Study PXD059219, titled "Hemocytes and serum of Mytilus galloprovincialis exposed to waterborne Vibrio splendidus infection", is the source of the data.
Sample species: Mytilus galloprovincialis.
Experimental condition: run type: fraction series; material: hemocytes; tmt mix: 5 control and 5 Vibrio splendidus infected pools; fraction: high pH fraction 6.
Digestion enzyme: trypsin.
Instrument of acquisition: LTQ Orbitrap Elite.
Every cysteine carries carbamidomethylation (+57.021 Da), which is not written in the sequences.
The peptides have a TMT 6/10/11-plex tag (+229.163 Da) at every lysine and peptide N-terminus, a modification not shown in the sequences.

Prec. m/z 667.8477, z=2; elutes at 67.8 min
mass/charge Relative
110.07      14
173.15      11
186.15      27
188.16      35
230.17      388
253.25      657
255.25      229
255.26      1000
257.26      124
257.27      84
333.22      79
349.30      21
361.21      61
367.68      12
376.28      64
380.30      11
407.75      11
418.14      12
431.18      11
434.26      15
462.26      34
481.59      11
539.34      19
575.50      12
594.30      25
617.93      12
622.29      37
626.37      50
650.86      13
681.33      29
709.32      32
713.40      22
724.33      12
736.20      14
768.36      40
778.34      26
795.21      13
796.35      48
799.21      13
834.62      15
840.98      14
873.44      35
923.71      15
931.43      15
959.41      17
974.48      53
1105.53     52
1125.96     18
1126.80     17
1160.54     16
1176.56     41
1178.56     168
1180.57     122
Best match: MTCSSYK (0.99)
Molecular formula: C51[13C]8H97N11[15N]2O17S2; Monoisotopic mass: 1333.6776 Da; Precursor mass error: +2.4 ppm; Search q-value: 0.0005
Ion assignments: {"intact tag": 230.17, "a1": 333.22, "b1": 361.21, "y1": 376.28, "a2": 434.26, "b2": 462.26, "y2": 539.34, "a3": 594.30, "b3": 622.29, "y3": 626.37, "a4": 681.33, "b4": 709.32, "y4": 713.40, "a5": 768.36, "b5-H2O": 778.34, "b5": 796.35, "y5": 873.44, "b6": 959.41, "y6": 974.48}